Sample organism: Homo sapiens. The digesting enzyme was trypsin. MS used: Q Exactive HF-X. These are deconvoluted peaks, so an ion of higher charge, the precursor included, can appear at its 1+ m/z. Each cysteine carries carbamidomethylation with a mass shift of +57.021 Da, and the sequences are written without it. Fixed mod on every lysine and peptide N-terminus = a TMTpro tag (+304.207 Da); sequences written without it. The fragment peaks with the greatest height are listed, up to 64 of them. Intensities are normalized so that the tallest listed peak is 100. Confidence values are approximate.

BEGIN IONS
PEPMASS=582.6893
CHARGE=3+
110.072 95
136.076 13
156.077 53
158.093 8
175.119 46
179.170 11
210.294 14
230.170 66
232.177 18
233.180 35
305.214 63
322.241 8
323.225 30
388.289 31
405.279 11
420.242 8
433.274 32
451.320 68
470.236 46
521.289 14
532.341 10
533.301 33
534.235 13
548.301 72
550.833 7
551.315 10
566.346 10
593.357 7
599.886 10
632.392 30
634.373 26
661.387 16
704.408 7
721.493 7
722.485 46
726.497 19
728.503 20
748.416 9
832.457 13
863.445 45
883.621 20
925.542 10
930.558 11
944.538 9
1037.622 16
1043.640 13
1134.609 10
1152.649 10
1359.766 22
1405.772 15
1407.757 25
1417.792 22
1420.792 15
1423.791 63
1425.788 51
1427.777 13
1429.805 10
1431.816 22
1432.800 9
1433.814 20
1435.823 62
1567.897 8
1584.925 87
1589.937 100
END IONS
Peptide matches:
* QDISDKK (secure, 99%)
Calculated monoisotopic mass: 1745.0505 Da; Mass error: -2.5 ppm; Share of listed intensity explained: 20%; Cleavages seen: 6 of 6; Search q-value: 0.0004; Protein match: Calcium-binding protein 39 (CAB39, Q9Y376); Residues whose order the peaks leave open: none
Labelled peaks: 305.21 is cleaved tag | 405.28 is a1+ | 433.27 is b1+ | 451.32 is y1+ | 548.30 is b2+ | 599.89 is y5++ | 661.39 is b3+ | 748.42 is b4+ | 863.45 is b5+ | 883.62 is y2+